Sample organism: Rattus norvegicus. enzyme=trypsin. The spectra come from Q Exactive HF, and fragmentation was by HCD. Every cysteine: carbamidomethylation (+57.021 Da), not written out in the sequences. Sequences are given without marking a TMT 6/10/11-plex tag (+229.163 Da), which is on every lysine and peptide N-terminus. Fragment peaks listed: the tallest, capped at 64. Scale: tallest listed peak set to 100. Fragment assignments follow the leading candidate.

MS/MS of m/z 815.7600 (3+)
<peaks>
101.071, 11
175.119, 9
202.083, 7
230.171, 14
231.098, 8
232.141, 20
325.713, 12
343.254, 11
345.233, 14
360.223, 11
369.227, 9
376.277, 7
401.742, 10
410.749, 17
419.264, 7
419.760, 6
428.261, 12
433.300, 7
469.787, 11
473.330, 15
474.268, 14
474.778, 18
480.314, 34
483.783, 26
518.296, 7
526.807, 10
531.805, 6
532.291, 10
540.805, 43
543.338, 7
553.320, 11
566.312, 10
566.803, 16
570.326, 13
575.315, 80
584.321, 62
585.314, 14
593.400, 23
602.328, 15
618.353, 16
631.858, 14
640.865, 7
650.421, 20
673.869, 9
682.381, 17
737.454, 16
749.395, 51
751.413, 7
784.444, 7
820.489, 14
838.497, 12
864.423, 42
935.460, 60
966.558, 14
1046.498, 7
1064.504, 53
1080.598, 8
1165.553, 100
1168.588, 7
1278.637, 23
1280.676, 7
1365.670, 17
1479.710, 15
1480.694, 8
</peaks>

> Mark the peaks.
1165.553 y10+ | 575.315 b9-H2O++ | 584.321 b9++ | 935.460 y8+ | 1064.504 y9+ | 749.395 y6+ | 540.805 b8++ | 864.423 y7+ | 480.314 b2+ | 483.783 b7++ | 1278.637 y11+ | 593.400 b3+ | 232.141 y2+ | 650.421 b4+ | 474.778 b7-H2O++ | 410.749 b6-H2O++ | 1365.670 y12+ | 682.381 b11-H2O++ | 737.454 b5+ | 602.328 y5+ | 1479.710 y13+ | 966.558 b7+ | 474.268 y4+ | 230.171 cleaved tag | 820.489 b6-H2O+ | 631.858 b10-H2O++ | 838.497 b6+ | 325.713 b4++ | 101.071 imm Q | 360.223 b5-H2O++ | 343.254 b1+ | 532.291 b8-NH3++ | 175.119 y1+ | 369.227 b5++ | 1080.598 b8+ | 231.098 internal TE | 202.083 internal NS | 1046.498 y9-H2O+ | 640.865 b10++ | 531.805 b8-H2O++

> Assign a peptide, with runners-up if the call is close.
  LHLGSTQNSLTEADFQELGR | 99%

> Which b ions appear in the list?
b1, b2, b3, b4, b5, b6, b7, b8, b9 and b10.

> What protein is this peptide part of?
Vacuolar protein sorting 4 homolog B (Vps4b, A0ABK0L781), residues 329 to 348.